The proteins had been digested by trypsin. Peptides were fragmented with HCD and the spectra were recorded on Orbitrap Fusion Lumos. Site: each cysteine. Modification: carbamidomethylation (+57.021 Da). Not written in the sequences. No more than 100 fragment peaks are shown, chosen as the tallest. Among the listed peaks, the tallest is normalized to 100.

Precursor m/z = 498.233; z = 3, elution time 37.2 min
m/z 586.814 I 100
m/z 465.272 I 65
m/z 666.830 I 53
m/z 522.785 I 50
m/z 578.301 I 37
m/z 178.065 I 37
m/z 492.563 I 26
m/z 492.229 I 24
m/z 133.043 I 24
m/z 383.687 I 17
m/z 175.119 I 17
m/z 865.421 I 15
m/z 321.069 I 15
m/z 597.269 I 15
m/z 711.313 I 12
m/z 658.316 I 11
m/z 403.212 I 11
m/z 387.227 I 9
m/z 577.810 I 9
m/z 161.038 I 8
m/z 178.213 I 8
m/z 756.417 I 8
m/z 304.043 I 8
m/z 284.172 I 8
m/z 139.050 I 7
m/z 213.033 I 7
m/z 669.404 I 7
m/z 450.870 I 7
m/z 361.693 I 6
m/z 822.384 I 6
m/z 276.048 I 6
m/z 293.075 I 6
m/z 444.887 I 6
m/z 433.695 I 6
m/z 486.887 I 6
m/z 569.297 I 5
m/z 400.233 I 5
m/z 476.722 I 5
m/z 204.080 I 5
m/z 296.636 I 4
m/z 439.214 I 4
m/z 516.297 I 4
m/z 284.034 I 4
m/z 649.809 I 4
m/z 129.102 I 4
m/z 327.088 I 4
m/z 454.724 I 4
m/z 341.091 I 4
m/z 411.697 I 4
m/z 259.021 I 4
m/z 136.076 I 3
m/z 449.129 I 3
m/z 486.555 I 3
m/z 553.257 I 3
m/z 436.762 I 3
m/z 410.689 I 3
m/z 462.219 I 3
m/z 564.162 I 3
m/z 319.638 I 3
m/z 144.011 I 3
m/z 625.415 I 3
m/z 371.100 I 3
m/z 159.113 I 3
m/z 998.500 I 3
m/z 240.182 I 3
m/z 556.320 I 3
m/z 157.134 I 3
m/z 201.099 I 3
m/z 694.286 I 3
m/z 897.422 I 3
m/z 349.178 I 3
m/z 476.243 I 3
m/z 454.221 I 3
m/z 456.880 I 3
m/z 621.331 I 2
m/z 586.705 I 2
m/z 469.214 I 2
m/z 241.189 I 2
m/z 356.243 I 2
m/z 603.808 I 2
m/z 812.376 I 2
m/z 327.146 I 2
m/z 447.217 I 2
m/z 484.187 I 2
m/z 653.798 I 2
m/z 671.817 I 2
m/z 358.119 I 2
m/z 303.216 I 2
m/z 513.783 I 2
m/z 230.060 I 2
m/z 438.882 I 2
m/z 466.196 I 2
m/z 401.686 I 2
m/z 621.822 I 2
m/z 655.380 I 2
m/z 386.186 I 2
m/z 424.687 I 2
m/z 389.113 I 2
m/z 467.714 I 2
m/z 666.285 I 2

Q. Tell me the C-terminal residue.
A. It is arginine (R).

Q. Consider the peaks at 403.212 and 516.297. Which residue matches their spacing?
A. Gap of 113.085 observed, consistent with residue mass 113.084 for leucine or isoleucine (L/I).

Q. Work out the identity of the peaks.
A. y(10)++ at 586.814, y(8)++ at 465.272, y(11)++ at 666.830, y(9)++ at 522.785, y(10)-NH3++ at 578.301, prec-H2O+++ isotope at 492.563, prec-H2O+++ at 492.229, a(1) at 133.043, y(1) at 175.119, b(2) at 321.069, y(11)-NH3++ at 658.316, y(3) at 403.212, y(6)++ at 387.227, y(10)-H2O++ at 577.810, y(6)-NH3 at 756.417, a(2) at 293.075, y(11)+++ at 444.887, y(4) at 516.297, b(3) at 449.129, y(7)++ at 436.762, y(9)-H2O++ at 513.783, y(3)-NH3 at 386.186

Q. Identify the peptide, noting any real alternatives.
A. CCQDGVTRLPMR
Probability: 0.99
Other candidates: none found